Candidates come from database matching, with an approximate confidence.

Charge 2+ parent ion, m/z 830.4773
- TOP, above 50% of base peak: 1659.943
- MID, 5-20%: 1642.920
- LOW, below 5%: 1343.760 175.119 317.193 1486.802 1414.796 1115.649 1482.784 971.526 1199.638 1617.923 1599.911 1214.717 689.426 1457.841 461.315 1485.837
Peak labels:
y1	175.119
y3	317.193
b1	461.315
b3	689.426
y10	971.526
b8	1115.649
y12	1199.638
b9	1214.717
b10	1343.760
b11	1414.796
a12	1457.841
b12	1485.837
precursor	1659.943
Potential peptides:
- (tmtpro)-RVEAAVGQVEAAR, 0.99
Monoisotopic mass: 1658.9389 Da | Mass error: +0.7 ppm | Intensity explained: 84% | Cleavages seen: 7 of 12 | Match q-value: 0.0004 | Protein match: Prostaglandin E synthase 2 (PTGES2, A0A9F2W9U4) | Protein positions: 247-259 | Stretches of unproven order: V2-E3, A4-Q8

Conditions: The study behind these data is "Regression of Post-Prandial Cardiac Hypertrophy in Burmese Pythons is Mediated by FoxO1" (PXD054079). Material from Python bivittatus was analysed. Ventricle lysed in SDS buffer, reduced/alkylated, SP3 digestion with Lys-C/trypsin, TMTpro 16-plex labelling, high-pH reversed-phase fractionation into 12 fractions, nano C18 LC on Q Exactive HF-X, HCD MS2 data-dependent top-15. Recorded for this sample: material: heart ventricle tissue; mixed: pooled feeding timepoints (TMT multiplex). Digestion was done with trypsin. Note that the instrument was Q Exactive HF-X. Charge deconvolution was applied to those fragments whose charge was readable.